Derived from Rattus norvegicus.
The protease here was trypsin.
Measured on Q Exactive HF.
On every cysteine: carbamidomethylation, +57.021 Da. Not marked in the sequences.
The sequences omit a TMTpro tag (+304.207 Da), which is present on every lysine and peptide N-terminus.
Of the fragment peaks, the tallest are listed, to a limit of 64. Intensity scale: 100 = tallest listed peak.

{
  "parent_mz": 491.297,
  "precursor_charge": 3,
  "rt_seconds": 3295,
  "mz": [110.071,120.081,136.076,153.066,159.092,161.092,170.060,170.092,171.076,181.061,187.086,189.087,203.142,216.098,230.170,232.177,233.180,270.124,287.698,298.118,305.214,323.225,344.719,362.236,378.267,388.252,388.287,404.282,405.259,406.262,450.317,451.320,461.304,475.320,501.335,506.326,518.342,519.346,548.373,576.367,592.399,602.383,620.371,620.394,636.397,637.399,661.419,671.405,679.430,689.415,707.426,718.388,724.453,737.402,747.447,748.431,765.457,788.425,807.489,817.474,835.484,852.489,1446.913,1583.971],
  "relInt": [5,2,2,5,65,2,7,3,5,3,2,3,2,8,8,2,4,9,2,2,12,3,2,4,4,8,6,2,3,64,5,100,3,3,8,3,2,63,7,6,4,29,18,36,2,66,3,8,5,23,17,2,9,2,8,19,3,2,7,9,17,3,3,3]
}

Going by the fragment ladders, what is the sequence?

The neutral mass calculated from the precursor m/z 491.297 and charge 3+ is 1470.869 Da.

y ladder as read from the C-terminus, with water plus a proton (19.018) as the base:
y1 451.320: +432.302 = K(+304.21)
y2 637.399: +186.079 = W
y3 765.457: +128.058 = Q
y4 852.489: +87.032 = S
The gap from the last y ion to the whole peptide (MH+) is 619.39, which corresponds to a gap (residues unknown)

b ions in order from the N-terminus, measured from a proton (1.007):
b1 406.262: +405.255 = T with the terminal +304.21
b2 519.346: +113.084 = L/I
b3 620.394: +101.048 = T
b4 707.426: +87.032 = S
b5 835.484: +128.058 = Q
Delta mass, final b ion to full peptide (MH+ minus water): 618.38 = perhaps K(+304.21) + W (order unknown)

Spectrum assigned to TITSQWK (calc. 1470.869 Da). The steps do not tell L from I, so the letters chosen there are not shown by the ladders.

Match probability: 90%
Lower-ranked matches: TLTSQWK 5%
Matched peaks (top candidate): 159.092 imm. W, 161.092 int TS-28, 171.076 int TS-18, 189.087 int TS, 216.098 int SQ, 305.214 intact tag, 378.267 a1, 406.262 b1, 451.320 y1, 501.335 b2-18, 519.346 b2, 592.399 a3, 602.383 b3-18, 620.371 y2-17, 620.394 b3, 637.399 y2, 679.430 a4, 689.415 b4-18, 707.426 b4, 747.447 y3-18, 748.431 y3-17, 765.457 y3, 807.489 a5, 817.474 b5-18, 835.484 b5, 852.489 y4